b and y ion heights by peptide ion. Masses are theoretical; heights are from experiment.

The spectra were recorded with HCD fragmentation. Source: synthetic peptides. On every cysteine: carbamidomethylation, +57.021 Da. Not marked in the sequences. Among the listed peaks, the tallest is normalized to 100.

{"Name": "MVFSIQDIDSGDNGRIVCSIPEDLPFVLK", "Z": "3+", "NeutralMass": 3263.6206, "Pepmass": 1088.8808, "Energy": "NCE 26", "peakList": [[147.113, 4, "y1"], [231.116, 55, "b2"], [260.197, 10, "y2"], [359.265, 4, "y3"], [378.185, 21, "b3"], [465.217, 26, "b4"], [529.300, 16, "y9^2"], [578.301, 8, "b5"], [603.386, 29, "y5"], [706.359, 6, "b6"], [716.471, 28, "y6"], [821.386, 9, "b7"], [831.497, 6, "y7"], [922.011, 3, "y16^2"], [924.451, 7, "b17^2"], [934.470, 8, "b8"], [979.032, 11, "y17^2"], [1036.546, 6, "y18^2"], [1047.983, 3, "b19^2"], [1057.593, 100, "y9"], [1065.057, 17, "y19^2"], [1108.573, 34, "y20^2"], [1166.086, 48, "y21^2"], [1170.677, 4, "y10"], [1222.628, 26, "y22^2"], [1257.709, 6, "y11"], [1280.142, 45, "y23^2"], [1344.171, 55, "y24^2"], [1400.713, 19, "y25^2"], [1417.740, 8, "y12"], [1444.229, 26, "y26^2"], [1517.763, 20, "y27^2"], [1748.827, 3, "b16"], [1847.896, 2, "b17"]]}

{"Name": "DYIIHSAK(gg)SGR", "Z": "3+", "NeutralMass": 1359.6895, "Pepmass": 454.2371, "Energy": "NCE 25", "peakList": [[175.119, 1, "y1"], [232.140, 2, "y2"], [279.098, 19, "b2"], [319.172, 6, "y3"], [392.182, 3, "b3"], [428.723, 48, "y7^2"], [485.265, 44, "y8^2"], [541.807, 100, "y9^2"], [561.310, 5, "y4"], [623.339, 5, "y10^2"], [632.347, 4, "y5"], [719.379, 22, "y6"], [856.438, 8, "y7"]]}

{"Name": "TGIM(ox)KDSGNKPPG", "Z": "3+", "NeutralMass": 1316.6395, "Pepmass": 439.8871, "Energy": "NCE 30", "peakList": [[159.076, 16, "b2"], [173.092, 25, "y2"], [270.145, 100, "y3"], [272.160, 4, "b3"], [331.663, 2, "b6^2"], [375.179, 1, "b7^2"], [398.240, 6, "y4"], [419.196, 2, "b4"], [450.233, 8, "y9^2"], [512.283, 3, "y5"], [523.750, 31, "y10^2"], [524.758, 5, "b10^2"], [569.304, 6, "y6"], [573.285, 3, "b11^2"], [580.292, 11, "y11^2"], [608.803, 23, "y12^2"], [656.336, 6, "y7"], [771.363, 6, "y8"], [899.458, 4, "y9"]]}

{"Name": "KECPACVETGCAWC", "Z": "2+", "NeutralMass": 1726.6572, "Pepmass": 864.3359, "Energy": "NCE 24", "peakList": [[179.048, 98, "y1"], [365.128, 97, "y2"], [418.175, 21, "b3"], [436.165, 21, "y3"], [586.265, 19, "b5"], [646.757, 7, "b11^2"], [682.276, 21, "b12^2"], [746.296, 19, "b6"], [754.265, 19, "y6"], [775.315, 46, "b13^2"], [845.364, 47, "b7"], [883.307, 17, "y7"], [974.407, 37, "b8"], [982.376, 8, "y8"], [1075.455, 22, "b9"], [1132.476, 12, "b10"], [1292.507, 24, "b11"], [1310.496, 17, "y11"], [1363.544, 100, "b12"], [1549.623, 35, "b13"]]}

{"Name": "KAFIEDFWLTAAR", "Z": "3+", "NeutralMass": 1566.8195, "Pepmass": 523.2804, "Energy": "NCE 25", "peakList": [[175.119, 3, "y1"], [209.624, 5, "y4^2"], [246.156, 5, "y2"], [266.166, 9, "y5^2"], [317.193, 21, "y3"], [347.208, 2, "b3"], [359.206, 6, "y6^2"], [418.241, 100, "y4"], [460.292, 6, "b4"], [519.258, 9, "b8^2"], [531.325, 73, "y5"], [575.800, 1, "b9^2"], [589.334, 4, "b5"], [626.324, 2, "b10^2"], [704.361, 20, "b6"], [717.404, 14, "y6"], [851.430, 52, "b7"], [1037.509, 36, "b8"], [1150.593, 3, "b9"]]}

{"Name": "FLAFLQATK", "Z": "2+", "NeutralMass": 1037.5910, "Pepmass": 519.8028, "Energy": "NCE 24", "peakList": [[147.113, 2, "y1"], [248.160, 1, "y2"], [261.160, 38, "b2"], [319.198, 2, "y3"], [332.197, 10, "b3"], [389.727, 1, "y7^2"], [446.269, 2, "y8^2"], [447.256, 4, "y4"], [479.265, 2, "b4"], [560.340, 10, "y5"], [707.409, 22, "y6"], [778.446, 100, "y7"], [791.445, 1, "b7"], [891.530, 7, "y8"]]}

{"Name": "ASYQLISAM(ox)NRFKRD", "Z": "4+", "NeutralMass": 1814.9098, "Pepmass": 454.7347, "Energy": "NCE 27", "peakList": [[134.045, 4, "y1"], [159.076, 5, "b2"], [380.857, 5, "y9^3"], [418.552, 1, "y10^3"], [450.198, 11, "b4"], [491.748, 2, "y7^2"], [498.933, 1, "y12^3"], [527.267, 10, "y8^2"], [553.287, 2, "y13^3"], [563.282, 11, "b5"], [570.783, 100, "y9^2"], [582.298, 1, "y14^3"], [627.325, 25, "y10^2"], [683.867, 20, "y11^2"], [747.896, 8, "y12^2"]]}

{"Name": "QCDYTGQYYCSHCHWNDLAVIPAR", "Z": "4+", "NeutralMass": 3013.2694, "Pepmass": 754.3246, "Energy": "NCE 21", "peakList": [[289.096, 20, "b2"], [343.209, 80, "y3"], [456.293, 53, "y4"], [555.361, 67, "y5"], [626.398, 80, "y6"], [666.974, 7, "y16^3"], [720.930, 7, "b16^3"], [726.364, 7, "y12^2"], [739.482, 20, "y7"], [759.272, 27, "b17^3"], [782.285, 13, "b12^2"], [783.021, 100, "y19^3"], [796.967, 27, "b18^3"], [816.704, 100, "y20^3"], [820.646, 33, "b19^3"], [853.669, 20, "b20^3"], [854.509, 7, "y8"], [871.058, 20, "y21^3"], [909.401, 53, "y22^3"], [918.425, 20, "y15^2"], [968.552, 7, "y9"], [999.957, 7, "y16^2"]]}

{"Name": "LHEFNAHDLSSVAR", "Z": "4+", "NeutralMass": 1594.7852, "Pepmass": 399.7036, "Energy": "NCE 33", "peakList": [[173.116, 3, "y3^2"], [175.119, 39, "y1"], [246.156, 100, "y2"], [251.150, 46, "b2"], [345.224, 28, "y3"], [380.193, 12, "b3"], [425.204, 6, "b7^2"], [432.257, 21, "y4"], [478.251, 4, "y9^2"], [482.717, 49, "b8^2"], [519.289, 2, "y5"], [527.261, 2, "b4"], [539.259, 5, "b9^2"], [582.775, 1, "b10^2"], [641.304, 2, "b5"], [673.328, 5, "y12^2"], [712.341, 7, "b6"]]}

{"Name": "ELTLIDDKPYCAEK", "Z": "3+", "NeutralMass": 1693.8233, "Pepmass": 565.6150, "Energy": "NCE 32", "peakList": [[147.113, 12, "y1"], [243.134, 10, "b2"], [276.155, 5, "y2"], [344.182, 3, "b3"], [347.193, 6, "y3"], [384.173, 8, "y6^2"], [448.221, 17, "y7^2"], [505.734, 34, "y8^2"], [507.223, 11, "y4"], [563.248, 68, "y9^2"], [619.790, 98, "y10^2"], [676.332, 33, "y11^2"], [726.856, 38, "y12^2"], [767.339, 100, "y6"], [783.398, 2, "y13^2"], [895.434, 10, "y7"], [1010.461, 11, "y8"], [1125.488, 22, "y9"], [1238.572, 8, "y10"]]}

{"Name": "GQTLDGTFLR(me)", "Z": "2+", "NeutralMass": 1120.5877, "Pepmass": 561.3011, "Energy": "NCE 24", "peakList": [[186.087, 61, "b2"], [189.135, 6, "y1"], [287.135, 37, "b3"], [302.219, 4, "y2"], [400.219, 8, "b4"], [418.237, 2, "y7^2"], [449.287, 10, "y3"], [468.761, 13, "y8^2"], [515.246, 7, "b5"], [532.790, 2, "y9^2"], [550.335, 7, "y4"], [607.356, 44, "y5"], [673.315, 1, "b7"], [722.383, 100, "y6"], [835.467, 59, "y7"], [936.515, 98, "y8"]]}

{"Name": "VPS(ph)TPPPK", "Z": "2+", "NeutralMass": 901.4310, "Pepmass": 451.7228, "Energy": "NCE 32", "peakList": [[147.113, 7, "y1"], [197.128, 6, "b2"], [219.639, 1, "y4^2"], [244.166, 15, "y2"], [341.218, 15, "y3"], [402.189, 100, "y7^2"], [438.271, 29, "y4"], [465.174, 1, "b4"], [539.319, 7, "y5"], [562.227, 4, "b5"], [803.370, 2, "y7"]]}

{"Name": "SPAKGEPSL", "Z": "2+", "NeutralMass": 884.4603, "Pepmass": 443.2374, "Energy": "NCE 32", "peakList": [[132.102, 64, "y1"], [185.092, 51, "b2"], [219.134, 21, "y2"], [256.129, 16, "b3"], [285.648, 3, "b6^2"], [316.187, 47, "y3"], [334.174, 52, "b7^2"], [377.690, 8, "b8^2"], [384.224, 16, "b4"], [399.721, 33, "y8^2"], [441.246, 10, "b5"], [570.288, 100, "b6"], [630.346, 12, "y6"], [667.341, 17, "b7"], [701.383, 37, "y7"], [754.373, 32, "b8"], [798.436, 8, "y8"]]}

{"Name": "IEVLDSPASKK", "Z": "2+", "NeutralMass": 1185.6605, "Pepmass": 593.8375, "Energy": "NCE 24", "peakList": [[147.113, 5, "y1"], [243.134, 100, "b2"], [275.208, 2, "y2"], [342.202, 47, "b3"], [362.240, 3, "y3"], [423.240, 3, "y8^2"], [455.286, 6, "b4"], [472.774, 72, "y9^2"], [530.330, 9, "y5"], [537.295, 32, "y10^2"], [570.313, 12, "b5"], [617.362, 32, "y6"], [657.345, 2, "b6"], [732.389, 49, "y7"], [825.435, 1, "b8"], [845.473, 57, "y8"], [912.467, 1, "b9"], [944.541, 76, "y9"], [1040.562, 2, "b10"], [1073.584, 9, "y10"]]}